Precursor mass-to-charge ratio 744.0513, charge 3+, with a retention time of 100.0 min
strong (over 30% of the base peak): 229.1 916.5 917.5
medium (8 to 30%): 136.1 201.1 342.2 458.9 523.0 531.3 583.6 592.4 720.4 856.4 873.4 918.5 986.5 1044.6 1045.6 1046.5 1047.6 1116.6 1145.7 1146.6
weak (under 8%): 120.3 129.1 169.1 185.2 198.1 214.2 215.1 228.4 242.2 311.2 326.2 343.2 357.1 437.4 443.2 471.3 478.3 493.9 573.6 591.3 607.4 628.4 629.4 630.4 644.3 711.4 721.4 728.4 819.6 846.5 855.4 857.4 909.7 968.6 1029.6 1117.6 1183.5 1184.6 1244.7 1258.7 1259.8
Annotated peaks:
478.3: y4+
591.3: y5+ +L
720.4: y6+ +E
819.6: y7+ +V
916.5: y8+ +P
458.9: y8++
1029.6: y9+ +L
1116.6: y10+ +S
1244.7: y11+ +Q
242.2: b2+ +QL
357.1: b3+ +D
229.1: b4++ +V
873.4: b8+
986.5: b9+ +L
855.4: b8-H2O+
856.4: b8-NH3+
968.6: b9-H2O+
592.4: b11-H2O++
214.2: a2+
721.4: y6+ iso1
857.4: b8-NH3+ iso1
917.5: y8+ iso1
1117.6: y10+ iso1
Top candidate: QLDVSSNELQSLPVELCSLR
Conf.: 0.99
Molecular formula: C94H160N26O34S | Share of listed intensity explained: 49% | Bonds covered: 12 of 19 | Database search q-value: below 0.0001 | Measured neutral mass: 2229.132 Da

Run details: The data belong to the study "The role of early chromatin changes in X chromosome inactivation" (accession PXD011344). The sample originates from Mus musculus. The protein sample was treated with trypsin for digestion. Measured on Orbitrap Fusion (HCD). The fragment scans are low resolution (about ±0.5 m/z).